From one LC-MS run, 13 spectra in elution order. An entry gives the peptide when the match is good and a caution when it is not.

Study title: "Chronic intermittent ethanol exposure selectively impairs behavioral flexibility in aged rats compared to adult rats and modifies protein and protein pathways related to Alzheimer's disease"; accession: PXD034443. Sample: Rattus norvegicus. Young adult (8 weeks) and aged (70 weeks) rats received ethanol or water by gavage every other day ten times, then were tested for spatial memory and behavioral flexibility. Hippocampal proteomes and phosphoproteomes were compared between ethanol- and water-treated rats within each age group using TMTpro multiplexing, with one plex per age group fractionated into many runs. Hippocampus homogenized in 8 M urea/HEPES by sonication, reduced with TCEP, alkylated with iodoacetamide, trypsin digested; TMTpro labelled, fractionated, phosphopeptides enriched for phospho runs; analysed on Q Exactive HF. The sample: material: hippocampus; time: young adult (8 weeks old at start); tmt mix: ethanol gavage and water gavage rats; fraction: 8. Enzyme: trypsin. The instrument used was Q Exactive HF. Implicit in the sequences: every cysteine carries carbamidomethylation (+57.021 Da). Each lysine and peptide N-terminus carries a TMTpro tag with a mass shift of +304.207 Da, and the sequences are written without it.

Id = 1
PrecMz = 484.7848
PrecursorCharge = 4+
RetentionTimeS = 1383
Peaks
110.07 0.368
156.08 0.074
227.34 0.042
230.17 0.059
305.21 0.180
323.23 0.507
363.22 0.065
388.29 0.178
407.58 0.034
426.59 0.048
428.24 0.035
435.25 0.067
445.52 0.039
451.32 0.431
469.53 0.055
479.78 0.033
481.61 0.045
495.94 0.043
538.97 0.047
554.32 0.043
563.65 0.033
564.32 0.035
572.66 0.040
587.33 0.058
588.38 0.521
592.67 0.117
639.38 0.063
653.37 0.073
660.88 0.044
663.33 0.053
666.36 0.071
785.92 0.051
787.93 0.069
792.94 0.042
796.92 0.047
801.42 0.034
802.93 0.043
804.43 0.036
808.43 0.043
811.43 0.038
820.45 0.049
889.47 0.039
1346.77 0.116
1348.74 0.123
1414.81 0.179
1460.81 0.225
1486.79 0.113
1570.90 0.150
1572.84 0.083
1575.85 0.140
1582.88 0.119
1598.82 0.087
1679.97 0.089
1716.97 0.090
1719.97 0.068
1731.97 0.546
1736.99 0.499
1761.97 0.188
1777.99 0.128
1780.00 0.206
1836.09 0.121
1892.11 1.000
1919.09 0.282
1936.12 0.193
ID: unassigned

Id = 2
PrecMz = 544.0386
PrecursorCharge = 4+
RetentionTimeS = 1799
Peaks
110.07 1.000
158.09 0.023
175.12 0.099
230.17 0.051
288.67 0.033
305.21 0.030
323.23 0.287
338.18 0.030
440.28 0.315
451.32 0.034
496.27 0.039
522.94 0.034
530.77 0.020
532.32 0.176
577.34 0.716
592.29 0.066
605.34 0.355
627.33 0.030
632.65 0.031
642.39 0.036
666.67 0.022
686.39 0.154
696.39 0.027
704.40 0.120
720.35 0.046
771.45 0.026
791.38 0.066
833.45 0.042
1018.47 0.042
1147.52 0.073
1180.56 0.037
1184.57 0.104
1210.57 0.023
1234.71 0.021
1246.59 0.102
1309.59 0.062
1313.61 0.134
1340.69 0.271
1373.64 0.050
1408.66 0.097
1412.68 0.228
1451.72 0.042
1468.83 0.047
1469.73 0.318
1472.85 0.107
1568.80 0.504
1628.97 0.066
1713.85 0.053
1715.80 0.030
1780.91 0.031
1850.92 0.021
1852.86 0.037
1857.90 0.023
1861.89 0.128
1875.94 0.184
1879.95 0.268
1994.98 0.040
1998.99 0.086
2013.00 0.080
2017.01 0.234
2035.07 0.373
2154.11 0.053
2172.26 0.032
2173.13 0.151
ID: none found

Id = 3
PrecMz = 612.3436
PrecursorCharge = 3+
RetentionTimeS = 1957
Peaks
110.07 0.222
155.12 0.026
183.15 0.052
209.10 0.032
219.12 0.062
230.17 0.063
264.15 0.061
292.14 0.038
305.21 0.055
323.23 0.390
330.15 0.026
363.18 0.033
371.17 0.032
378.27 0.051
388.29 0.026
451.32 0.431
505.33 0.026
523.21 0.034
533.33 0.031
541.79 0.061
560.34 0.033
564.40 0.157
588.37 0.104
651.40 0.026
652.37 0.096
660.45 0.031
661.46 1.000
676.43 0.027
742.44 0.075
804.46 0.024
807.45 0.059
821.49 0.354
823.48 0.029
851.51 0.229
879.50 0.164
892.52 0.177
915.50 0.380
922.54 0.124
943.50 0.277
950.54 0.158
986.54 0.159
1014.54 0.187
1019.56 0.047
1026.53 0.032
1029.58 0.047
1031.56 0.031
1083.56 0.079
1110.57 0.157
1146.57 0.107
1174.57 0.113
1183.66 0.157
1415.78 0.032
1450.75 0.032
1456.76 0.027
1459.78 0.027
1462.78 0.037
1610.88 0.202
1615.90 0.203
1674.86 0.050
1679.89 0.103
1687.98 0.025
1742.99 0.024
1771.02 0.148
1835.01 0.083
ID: not identified

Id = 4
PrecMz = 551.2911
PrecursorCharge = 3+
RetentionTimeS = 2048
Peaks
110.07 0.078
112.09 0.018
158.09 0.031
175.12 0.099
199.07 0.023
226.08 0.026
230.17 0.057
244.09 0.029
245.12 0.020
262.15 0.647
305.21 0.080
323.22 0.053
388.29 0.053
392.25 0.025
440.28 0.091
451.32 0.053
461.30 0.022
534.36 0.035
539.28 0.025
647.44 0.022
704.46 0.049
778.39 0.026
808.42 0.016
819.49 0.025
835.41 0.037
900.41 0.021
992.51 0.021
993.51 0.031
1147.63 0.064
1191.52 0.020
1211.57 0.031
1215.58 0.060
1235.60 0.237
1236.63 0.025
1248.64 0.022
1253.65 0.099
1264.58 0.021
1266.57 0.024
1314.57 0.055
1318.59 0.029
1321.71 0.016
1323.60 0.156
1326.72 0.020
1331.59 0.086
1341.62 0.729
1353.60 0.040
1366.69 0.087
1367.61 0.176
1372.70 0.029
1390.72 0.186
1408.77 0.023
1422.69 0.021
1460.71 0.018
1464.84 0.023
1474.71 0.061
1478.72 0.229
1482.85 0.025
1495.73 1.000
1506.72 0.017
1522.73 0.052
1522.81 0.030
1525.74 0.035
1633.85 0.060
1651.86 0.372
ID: no confident match

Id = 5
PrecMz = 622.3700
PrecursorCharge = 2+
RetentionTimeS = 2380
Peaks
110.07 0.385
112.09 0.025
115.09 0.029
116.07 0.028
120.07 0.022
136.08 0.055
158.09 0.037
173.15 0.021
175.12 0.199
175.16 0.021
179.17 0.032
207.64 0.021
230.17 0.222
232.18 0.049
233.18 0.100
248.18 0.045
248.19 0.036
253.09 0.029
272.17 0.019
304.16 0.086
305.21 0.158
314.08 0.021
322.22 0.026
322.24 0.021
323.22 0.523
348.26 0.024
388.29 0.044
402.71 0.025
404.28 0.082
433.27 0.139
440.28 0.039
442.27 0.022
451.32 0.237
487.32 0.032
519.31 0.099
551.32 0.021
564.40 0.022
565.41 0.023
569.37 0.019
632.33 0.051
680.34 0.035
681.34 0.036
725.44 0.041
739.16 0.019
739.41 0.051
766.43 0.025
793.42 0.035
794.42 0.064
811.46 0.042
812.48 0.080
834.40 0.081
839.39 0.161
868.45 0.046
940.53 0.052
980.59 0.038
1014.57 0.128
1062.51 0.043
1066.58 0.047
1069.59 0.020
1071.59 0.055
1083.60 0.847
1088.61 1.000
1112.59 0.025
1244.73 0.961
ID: no reliable match

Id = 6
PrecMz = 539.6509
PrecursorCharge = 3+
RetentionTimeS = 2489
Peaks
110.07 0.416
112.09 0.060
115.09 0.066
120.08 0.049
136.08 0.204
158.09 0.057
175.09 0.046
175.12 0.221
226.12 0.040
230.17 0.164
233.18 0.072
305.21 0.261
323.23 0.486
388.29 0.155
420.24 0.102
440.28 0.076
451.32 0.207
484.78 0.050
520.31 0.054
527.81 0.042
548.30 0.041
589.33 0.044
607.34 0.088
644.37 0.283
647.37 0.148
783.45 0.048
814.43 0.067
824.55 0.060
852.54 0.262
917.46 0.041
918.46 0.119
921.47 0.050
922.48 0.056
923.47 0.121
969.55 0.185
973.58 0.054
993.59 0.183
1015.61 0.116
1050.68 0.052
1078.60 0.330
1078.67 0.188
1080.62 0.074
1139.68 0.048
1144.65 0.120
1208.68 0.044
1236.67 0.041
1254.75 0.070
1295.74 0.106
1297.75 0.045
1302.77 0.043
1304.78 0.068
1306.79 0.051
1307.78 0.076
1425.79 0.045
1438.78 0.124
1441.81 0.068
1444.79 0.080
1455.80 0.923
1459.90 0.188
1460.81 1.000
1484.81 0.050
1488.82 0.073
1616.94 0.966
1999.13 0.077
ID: SQSPLRPLATSR
Match probability: 0.85
Other possibilities: other [0.15]
Modifications: only the fixed ones
Formula: C63[13C]7H122N20[15N]2O21
Matched intensity: 26%
Bonds covered: 5 of 11
From protein: FERM and PDZ domain-containing protein 4 (Frmpd3, A0A8I5ZZJ0)
Position in protein: 1173-1184
Order not shown by the fragments: S1-Q2, P4-R6, P7-A9, T10-S11
Assigned peaks:
112.09  Imm-R-NH3
158.09  y1-NH3
175.12  y1
305.21  intact tag
520.31  b2
589.33  b3-H2O
607.34  b3
644.37  y6
783.45  y7-NH3
973.58  b6
993.59  y9-NH3
1080.62  y10-NH3
1208.68  y11-NH3
1254.75  b9
1616.94  parent

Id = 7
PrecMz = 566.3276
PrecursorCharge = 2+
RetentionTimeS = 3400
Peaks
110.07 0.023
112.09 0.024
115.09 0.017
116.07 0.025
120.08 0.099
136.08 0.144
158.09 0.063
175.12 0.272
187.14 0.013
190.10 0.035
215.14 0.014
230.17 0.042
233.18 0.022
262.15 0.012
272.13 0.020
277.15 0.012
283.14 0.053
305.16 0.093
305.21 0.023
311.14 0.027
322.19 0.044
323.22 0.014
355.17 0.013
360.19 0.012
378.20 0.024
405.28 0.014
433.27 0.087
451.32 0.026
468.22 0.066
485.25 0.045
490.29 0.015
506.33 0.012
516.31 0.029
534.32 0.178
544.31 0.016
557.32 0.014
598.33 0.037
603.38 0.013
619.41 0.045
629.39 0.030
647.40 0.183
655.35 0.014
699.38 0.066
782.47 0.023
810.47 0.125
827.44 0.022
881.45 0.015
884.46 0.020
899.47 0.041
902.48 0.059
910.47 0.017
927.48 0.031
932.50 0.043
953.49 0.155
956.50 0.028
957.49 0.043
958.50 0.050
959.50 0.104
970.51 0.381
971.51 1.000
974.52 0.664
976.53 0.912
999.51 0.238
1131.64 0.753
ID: unassigned

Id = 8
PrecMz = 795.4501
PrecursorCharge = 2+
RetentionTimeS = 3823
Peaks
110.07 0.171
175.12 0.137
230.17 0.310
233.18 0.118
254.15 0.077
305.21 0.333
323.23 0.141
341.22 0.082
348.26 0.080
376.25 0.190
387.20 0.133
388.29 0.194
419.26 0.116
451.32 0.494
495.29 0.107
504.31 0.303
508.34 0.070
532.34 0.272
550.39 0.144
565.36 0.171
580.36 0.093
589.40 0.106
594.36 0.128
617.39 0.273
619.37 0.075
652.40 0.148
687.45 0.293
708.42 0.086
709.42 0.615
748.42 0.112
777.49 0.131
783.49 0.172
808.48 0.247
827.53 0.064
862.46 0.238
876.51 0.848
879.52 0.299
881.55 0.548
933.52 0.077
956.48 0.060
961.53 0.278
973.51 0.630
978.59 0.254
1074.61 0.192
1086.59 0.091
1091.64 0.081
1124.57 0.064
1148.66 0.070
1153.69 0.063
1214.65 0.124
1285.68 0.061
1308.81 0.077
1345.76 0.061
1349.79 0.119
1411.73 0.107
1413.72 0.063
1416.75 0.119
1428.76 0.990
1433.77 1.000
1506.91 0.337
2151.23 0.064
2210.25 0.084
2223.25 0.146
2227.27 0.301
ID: AQIPIVGSNGSSR
Match probability: 0.90
Other possibilities: nothing close
Modifications: only the fixed ones
Formula: C61[13C]7H117N19[15N]2O22
Matched intensity: 18%
Bonds covered: 5 of 12
From protein: Sodium- and chloride-dependent glycine transporter 1 (Slc6a9, P28572)
Position in protein: 620-632
Order not shown by the fragments: P4-I5, V6-S12
Assigned peaks:
175.12  y1
305.21  intact tag
348.26  a1
376.25  b1
504.31  b2
589.40  a3
617.39  b3
827.53  b5
956.48  y10-NH3
973.51  y10
1086.59  y11
1214.65  y12

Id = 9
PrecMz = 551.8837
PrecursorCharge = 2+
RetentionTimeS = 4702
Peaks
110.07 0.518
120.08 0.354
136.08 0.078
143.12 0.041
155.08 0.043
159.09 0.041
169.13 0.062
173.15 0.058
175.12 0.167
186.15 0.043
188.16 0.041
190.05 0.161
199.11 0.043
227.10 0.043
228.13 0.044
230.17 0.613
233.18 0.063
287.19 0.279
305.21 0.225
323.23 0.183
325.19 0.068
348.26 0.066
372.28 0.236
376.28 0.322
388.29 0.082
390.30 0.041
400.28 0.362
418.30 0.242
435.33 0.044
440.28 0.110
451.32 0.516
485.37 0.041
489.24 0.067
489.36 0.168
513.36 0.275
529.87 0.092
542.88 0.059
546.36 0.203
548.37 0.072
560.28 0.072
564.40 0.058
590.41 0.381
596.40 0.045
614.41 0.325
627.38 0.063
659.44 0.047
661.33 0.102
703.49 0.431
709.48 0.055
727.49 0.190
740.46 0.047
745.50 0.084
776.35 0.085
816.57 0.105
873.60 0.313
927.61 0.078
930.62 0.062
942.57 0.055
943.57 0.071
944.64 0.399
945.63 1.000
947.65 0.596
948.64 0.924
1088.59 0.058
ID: no peptide assigned

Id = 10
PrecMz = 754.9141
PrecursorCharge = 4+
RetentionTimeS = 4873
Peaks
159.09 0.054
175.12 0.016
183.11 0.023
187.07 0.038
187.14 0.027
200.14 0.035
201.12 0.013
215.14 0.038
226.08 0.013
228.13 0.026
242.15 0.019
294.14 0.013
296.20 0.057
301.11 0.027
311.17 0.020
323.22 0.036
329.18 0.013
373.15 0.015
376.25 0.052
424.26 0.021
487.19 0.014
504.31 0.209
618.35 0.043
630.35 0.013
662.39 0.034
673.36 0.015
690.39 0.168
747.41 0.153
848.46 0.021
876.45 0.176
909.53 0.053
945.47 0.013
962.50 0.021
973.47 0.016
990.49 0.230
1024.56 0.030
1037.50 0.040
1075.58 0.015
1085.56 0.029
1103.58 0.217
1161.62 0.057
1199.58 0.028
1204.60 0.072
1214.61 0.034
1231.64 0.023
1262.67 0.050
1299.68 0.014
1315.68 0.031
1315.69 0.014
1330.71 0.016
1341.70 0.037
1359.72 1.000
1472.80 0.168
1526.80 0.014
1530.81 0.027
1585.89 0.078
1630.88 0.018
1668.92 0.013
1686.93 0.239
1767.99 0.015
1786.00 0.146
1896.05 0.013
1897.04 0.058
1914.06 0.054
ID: no confident match

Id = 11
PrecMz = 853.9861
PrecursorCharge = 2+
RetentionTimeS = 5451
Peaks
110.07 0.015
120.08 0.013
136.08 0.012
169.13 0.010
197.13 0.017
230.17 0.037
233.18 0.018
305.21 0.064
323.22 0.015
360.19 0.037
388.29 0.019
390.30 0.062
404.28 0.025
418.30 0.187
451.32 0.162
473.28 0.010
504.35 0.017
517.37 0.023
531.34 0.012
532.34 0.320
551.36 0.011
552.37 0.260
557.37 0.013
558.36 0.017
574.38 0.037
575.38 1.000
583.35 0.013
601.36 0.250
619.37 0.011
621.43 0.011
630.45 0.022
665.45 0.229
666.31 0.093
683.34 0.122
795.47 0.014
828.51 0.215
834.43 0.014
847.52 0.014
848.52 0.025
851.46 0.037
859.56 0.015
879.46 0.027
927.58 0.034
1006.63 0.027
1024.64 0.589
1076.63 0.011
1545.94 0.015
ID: no confident match

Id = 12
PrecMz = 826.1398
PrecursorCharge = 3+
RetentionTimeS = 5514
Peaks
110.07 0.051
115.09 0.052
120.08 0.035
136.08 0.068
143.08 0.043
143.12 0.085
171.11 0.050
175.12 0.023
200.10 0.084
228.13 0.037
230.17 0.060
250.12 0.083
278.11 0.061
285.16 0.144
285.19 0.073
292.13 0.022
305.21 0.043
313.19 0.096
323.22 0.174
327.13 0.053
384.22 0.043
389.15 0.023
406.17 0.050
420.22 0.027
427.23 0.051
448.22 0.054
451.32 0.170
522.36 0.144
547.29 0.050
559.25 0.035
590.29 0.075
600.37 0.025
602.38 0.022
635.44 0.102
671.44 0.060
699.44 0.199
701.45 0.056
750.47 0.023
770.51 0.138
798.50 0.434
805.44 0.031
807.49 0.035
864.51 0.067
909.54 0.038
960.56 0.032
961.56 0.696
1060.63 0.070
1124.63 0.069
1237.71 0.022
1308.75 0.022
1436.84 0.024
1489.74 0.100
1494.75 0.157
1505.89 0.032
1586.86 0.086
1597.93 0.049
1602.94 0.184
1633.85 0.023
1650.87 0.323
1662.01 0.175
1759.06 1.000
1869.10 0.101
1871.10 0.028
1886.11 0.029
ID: unknown

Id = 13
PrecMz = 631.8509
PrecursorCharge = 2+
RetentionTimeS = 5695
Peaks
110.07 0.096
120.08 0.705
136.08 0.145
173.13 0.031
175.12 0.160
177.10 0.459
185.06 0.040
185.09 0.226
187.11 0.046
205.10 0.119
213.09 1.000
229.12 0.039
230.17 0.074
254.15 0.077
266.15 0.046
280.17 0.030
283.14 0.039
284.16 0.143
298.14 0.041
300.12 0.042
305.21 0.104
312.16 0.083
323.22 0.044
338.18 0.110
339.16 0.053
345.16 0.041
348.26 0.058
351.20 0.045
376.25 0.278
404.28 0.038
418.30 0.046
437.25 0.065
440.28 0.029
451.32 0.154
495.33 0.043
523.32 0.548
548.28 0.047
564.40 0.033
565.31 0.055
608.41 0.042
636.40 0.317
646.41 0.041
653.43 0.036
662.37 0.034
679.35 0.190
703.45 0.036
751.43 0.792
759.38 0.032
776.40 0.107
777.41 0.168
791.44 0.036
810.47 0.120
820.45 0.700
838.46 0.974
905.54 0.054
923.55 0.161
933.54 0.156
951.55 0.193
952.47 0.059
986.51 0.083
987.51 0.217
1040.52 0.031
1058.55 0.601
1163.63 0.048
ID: no peptide assigned